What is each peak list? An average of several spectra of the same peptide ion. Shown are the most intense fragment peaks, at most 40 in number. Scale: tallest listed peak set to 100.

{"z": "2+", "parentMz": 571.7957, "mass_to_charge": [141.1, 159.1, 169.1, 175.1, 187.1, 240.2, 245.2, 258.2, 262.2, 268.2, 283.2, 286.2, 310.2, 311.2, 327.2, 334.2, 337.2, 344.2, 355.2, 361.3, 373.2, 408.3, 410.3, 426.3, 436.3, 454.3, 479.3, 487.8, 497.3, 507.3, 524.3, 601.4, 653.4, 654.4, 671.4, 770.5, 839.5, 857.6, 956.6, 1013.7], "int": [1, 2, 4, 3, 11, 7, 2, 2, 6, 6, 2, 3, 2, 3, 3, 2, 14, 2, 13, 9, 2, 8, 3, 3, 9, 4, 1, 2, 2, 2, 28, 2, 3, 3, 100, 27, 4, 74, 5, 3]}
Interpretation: EGVSVFYVSR
Chance of being right: 0.99
Modifications: none
Chemical formula: C52H79N13O16
Theoretical neutral mass: 1141.5768 Da
Explained intensity: 84%
Protein match: Long-chain fatty acid transport protein 2 (Slc27a2, P97524)
Residues whose order the peaks leave open: none
Annotation:
159.1	a2
169.1	b2-H2O
175.1	y1
187.1	b2
245.2	y2-NH3
258.2	a3
262.2	y2
268.2	b3-H2O
286.2	b3
327.2	y5-H2O++
344.2	y3-NH3
355.2	b4-H2O
361.3	y3
373.2	b4
454.3	b5-H2O
507.3	y4-NH3
524.3	y4
601.4	b6-H2O
653.4	y5-H2O
671.4	y5
770.5	y6
839.5	y7-H2O
857.6	y7
956.6	y8
1013.7	y9

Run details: The sample material stems from Rattus norvegicus. Fragmentation by CID. Fragment m/z values are accurate only to about 0.5.